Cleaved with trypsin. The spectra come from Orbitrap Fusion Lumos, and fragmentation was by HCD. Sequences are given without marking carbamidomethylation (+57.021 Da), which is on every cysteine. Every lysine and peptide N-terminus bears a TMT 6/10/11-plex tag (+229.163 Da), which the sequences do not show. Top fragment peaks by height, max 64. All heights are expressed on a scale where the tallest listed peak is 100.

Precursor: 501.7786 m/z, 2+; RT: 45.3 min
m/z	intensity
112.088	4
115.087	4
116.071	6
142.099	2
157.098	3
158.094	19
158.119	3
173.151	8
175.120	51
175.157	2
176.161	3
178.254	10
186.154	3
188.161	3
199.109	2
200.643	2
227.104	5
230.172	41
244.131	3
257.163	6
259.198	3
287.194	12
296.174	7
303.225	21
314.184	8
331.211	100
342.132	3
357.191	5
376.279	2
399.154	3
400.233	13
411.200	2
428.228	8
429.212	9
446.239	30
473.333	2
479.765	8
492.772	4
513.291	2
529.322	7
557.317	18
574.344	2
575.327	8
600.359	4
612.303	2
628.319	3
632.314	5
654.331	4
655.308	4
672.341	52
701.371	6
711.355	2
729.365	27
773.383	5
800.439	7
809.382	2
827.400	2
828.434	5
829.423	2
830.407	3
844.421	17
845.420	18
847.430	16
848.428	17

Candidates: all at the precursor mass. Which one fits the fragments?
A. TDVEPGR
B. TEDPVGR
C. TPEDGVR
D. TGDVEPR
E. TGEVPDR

The answer is TPEDGVR, option C.

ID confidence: 0.95
Ions assigned:
immonium R-NH3 112.088
GV internal 157.098
y1-NH3 158.094
y1 175.120
PE-CO internal 199.109
PE internal 227.104
tag ion 230.172
y2-NH3 257.163
a1 303.225
y3-NH3 314.184
y3 331.211
PED internal 342.132
PEDG internal 399.154
y4-H2O 428.228
y4-NH3 429.212
y4 446.239
p-H2O^2 492.772
a3 529.322
b3 557.317
b4-H2O 654.331
y6-NH3 655.308
b4 672.341
a5 701.371
b5-H2O 711.355
b5 729.365
a6 800.439
b6 828.434